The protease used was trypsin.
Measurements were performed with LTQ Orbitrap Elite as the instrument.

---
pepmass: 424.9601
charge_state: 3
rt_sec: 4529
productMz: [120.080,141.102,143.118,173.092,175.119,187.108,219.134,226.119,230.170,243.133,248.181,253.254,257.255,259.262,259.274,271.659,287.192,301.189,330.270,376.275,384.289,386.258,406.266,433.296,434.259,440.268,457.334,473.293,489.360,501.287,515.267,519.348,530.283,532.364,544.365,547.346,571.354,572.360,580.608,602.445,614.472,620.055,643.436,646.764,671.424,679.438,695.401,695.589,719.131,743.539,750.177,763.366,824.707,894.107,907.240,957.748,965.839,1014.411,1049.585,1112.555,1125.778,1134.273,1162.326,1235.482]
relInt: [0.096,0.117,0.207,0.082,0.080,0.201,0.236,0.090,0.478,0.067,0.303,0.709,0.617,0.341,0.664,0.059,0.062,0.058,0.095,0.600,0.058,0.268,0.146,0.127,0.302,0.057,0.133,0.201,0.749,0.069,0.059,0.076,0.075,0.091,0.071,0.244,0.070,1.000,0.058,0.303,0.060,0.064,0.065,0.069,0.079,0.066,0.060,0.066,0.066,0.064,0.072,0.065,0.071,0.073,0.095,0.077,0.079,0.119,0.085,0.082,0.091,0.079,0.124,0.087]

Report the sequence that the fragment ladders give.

The precursor, m/z 424.9601 with charge state 3+, has neutral mass 1271.858 Da.

y series from the C-terminal end, starting value H2O + H+ (19.018):
y1 376.275: +357.257 = K(+229.16)
y2 489.360: +113.085 = L/I
y3 602.445: +113.085 = L/I
Between the last y ion and the whole peptide (MH+): 670.42 = a gap, left open

b series, N-terminal residue first, counted from a proton (1.007):
b2 457.334: +456.327 = possibly K(+229.16) + V
b3 572.360: +115.026 = D
b4 671.424: +99.064 = V
(MH+ - H2O) less the final b ion: 583.43 = a gap, left open

The steps fix {456.327}DVLLK[TMT6plex], where a mass stands for residues that they leave open. Read L as L or I.

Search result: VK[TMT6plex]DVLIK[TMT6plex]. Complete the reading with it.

456.327: VK[TMT6plex], 456.326 by calculation
Calculated mass 1271.858 Da; observed 1271.858 Da.

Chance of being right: 95%
Assigned peaks: 376.275 y1; 489.360 y2; 602.445 y3; 457.334 b2; 572.360 b3; 671.424 b4; 544.365 a3; 643.436 a4; 230.170 cleaved tag